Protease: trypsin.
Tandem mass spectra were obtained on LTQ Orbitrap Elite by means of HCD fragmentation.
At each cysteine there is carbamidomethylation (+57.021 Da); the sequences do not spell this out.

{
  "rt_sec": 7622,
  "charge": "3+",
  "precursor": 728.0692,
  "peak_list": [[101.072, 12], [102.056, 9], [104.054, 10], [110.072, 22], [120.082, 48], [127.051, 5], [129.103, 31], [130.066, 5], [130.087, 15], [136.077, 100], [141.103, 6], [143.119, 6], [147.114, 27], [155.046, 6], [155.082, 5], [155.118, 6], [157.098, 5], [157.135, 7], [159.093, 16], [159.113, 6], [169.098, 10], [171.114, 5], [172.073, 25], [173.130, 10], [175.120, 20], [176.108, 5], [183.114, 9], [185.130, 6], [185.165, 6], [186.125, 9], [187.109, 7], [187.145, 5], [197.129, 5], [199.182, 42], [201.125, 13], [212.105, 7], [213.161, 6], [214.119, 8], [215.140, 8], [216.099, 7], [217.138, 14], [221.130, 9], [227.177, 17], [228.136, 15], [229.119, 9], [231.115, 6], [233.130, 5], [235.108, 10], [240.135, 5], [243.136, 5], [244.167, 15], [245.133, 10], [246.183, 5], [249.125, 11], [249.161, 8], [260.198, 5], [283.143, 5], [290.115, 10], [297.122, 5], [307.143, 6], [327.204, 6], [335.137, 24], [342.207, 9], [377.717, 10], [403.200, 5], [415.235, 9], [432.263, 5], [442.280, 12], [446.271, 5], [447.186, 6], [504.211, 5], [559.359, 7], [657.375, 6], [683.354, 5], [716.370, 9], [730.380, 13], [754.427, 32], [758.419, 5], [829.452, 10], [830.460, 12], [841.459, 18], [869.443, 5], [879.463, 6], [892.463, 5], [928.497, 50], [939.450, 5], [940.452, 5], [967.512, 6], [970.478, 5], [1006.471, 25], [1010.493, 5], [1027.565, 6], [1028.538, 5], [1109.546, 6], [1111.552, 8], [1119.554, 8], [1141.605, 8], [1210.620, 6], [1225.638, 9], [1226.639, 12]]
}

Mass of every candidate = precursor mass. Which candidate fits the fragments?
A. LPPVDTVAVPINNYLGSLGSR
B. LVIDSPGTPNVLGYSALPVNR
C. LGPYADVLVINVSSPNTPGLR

Candidate C. Matching the b and y ions to the spectrum gives 2 for A, 2 for B and 11 for C.

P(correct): 0.99
Fragment ions:
136.077,Y immonium
928.497,y9
754.427,y7
175.120,y1
841.459,y8
442.280,y4
829.452,b8
377.717,y7++
716.370,b7
1141.605,y11
1027.565,y10
143.119,a2
327.204,int. VIN
657.375,y6
171.114,b2